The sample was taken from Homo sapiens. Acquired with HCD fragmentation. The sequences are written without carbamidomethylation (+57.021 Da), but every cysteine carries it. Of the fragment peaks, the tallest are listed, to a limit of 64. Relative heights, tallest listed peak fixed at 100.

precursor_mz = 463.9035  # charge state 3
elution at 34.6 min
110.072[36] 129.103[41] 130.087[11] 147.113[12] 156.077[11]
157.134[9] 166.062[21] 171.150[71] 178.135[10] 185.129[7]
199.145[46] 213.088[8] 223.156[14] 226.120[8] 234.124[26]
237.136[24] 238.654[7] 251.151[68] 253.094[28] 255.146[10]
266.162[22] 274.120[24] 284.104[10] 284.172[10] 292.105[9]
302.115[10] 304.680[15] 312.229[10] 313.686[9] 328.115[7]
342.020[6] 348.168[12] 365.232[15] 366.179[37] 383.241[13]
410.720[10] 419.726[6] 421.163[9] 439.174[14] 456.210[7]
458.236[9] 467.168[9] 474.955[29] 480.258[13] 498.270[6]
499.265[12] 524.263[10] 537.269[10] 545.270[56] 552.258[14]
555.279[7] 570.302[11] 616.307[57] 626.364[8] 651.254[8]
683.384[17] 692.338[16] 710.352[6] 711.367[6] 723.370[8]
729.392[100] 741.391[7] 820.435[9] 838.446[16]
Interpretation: LHDWPDDKVHK
Assignment confidence: 99%
Modified residues: none
Monoisotopic mass: 1388.6837 Da
Precursor error: +3.6 ppm
Cleavages seen: 8 of 10
Protein match: Probable bifunctional dTTP/UTP pyrophosphatase/methyltransferase protein (ASMTL, O95671)
Position in protein: 527-537
Annotation: {"b2": 251.15, "y1-H2O": 129.10, "b3": 366.18, "Imm-H": 110.07, "y2-H2O": 266.16, "y7": 838.45, "int(PDDKVH)": 692.34, "y5-H2O++": 304.68, "y3-H2O": 365.23, "int(HDW)": 439.17, "a2": 223.16, "b4": 552.26, "int(DKVH)": 480.26, "y3": 383.24, "b3-H2O": 348.17, "y1": 147.11, "y1-NH3": 130.09, "y7-H2O++": 410.72, "y2": 284.17, "a4": 524.26, "y5++": 313.69, "y7-H2O": 820.44, "y5": 626.36, "int(PDDK)": 456.21, "int(PDDKV)": 555.28, "y6": 741.39, "int(PDD)": 328.12, "y7++": 419.73}